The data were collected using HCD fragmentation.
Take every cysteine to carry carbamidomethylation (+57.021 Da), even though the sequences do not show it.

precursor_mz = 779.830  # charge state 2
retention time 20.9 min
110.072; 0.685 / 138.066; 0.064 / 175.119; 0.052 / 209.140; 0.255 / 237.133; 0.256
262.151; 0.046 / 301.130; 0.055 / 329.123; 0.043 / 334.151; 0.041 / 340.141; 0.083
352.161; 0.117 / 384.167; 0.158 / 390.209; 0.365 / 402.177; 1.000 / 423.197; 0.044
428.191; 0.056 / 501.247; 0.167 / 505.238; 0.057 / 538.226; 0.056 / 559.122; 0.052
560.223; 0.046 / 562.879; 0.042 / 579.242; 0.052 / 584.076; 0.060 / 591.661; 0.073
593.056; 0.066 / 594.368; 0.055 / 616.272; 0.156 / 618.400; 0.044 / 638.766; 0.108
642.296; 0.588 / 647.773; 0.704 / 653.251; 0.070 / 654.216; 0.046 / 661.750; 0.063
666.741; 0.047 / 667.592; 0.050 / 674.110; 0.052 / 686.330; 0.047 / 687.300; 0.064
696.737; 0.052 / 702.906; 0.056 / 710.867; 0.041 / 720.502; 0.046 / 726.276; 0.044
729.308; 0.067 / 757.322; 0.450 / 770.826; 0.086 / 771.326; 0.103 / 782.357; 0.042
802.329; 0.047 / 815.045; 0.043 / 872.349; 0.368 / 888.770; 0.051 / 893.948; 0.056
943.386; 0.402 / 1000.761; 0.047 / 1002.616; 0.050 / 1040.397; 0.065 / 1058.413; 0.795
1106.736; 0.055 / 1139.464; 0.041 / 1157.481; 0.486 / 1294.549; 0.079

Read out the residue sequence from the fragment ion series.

Precursor m/z 779.830 at 2+ works out to 1557.645 Da neutral mass.

y series from the C-terminal end, starting value H2O + H+ (19.018):
y1 175.119: +156.101 = R
y2 262.151: +87.032 = S
y3 390.209: +128.058 = Q
y4 505.238: +115.029 = D
y5 642.296: +137.058 = H
y6 757.322: +115.026 = D
y7 872.349: +115.027 = a gap consistent with D
y8 943.386: +71.037 = A
y9 1058.413: +115.027 = D
y10 1157.481: +99.068 = V
y11 1294.549: +137.068 = H
From: last y ion; to: whole peptide (MH+); difference: 264.10 = a gap, perhaps T + Y

b fragments, read from the N-terminus, starting with one proton (1.007):
b? 402.177: +401.170 = an unread stretch
b? 501.247: +99.070 = V
b? 616.272: +115.025 = D
b? 802.329: +186.057 = a gap, perhaps A + D, or E + G

These singly charged ions give only part of the sequence: [gap 264.10]HVDA[gap 115.027]DHDQSR.

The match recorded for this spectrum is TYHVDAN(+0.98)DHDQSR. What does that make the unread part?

Gap 264.10 -> TY (264.111)
Gap 115.027 -> N(+0.98) (115.027)
The whole peptide comes to 1557.644 Da, against 1557.645 measured.

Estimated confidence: 99%
Fragment assignments:
imm. H 110.072
y1 175.119
internal HV-CO 209.140
internal HV 237.133
y2 262.151
internal YH 301.130
internal HVD 352.161
b3-H2O 384.167
y3 390.209
b3 402.177
internal HVDA 423.197
b4 501.247
y4 505.238
y10²⁺ 579.242
b5 616.272
y11-H2O²⁺ 638.766
y5 642.296
y11²⁺ 647.773
y12²⁺ 729.308
y6 757.322
precursor-H2O²⁺ 770.826
precursor-H2O²⁺ isotope 771.326
b7 802.329
y7 872.349
y8 943.386
y9-H2O 1040.397
y9 1058.413
y10-H2O 1139.464
y10 1157.481
y11 1294.549